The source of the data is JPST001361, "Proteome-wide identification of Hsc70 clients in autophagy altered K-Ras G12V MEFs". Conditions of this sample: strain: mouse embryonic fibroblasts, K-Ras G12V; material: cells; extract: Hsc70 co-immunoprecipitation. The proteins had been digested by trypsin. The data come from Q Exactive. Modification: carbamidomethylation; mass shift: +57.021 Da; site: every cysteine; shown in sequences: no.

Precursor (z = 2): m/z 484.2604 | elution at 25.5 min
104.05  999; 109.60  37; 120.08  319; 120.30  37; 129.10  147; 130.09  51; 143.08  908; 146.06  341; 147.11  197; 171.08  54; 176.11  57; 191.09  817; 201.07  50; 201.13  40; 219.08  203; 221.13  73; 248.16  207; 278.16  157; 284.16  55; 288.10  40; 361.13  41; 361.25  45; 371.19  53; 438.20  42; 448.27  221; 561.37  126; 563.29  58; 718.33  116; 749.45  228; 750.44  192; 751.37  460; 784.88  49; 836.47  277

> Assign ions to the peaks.
m/z 147.11: y1
m/z 248.16: y2
m/z 361.25: y3
m/z 448.27: y4
m/z 561.37: y5
m/z 749.45: y7
m/z 836.47: y8
m/z 219.08: b2
m/z 129.10: y1-H2O
m/z 130.09: y1-NH3
m/z 201.07: b2-H2O
m/z 288.10: b3-H2O
m/z 191.09: a2
m/z 201.13: internal LS
m/z 104.05: imm(M)

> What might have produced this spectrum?
1. MSSTLSLTK, very strong

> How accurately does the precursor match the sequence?
m/z calculated: 484.2601. Resulting error: +0.7 ppm.

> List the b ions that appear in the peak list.
b2.

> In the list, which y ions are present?
y1, y2, y3, y4, y5, y7 and y8.

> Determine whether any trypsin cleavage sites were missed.
None present.